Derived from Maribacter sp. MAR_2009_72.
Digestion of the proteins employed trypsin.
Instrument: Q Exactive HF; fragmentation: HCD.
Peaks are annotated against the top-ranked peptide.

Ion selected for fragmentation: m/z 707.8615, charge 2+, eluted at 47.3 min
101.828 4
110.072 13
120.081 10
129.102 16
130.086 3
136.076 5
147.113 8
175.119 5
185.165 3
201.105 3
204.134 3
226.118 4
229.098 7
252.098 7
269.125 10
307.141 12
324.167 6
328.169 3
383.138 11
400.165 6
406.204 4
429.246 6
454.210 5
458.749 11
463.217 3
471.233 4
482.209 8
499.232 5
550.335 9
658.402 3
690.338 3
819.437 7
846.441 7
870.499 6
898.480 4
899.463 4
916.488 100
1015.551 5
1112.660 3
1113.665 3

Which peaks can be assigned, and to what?
175.119 = y1, 550.335 = y4, 819.437 = y7, 916.488 = y8, 458.749 = y8++, 1015.551 = y9, 269.125 = b3, 400.165 = b4, 499.232 = b5, 898.480 = y8-H2O, 899.463 = y8-NH3, 252.098 = b3-NH3, 383.138 = b4-NH3, 482.209 = b5-NH3, 328.169 = internal PMV, 136.076 = imm(Y)

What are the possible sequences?
NGPMVPPGDYIVR [99%]

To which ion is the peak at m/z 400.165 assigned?
The annotation at m/z 400.165 is b4, which stands for the first 4 residues (NGPM), charge 1+.

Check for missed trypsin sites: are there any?
None.

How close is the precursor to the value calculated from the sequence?
Error in ppm: +0.7 (calculated m/z 707.8610).

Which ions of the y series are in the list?
y1, y4, y7, y8 and y9.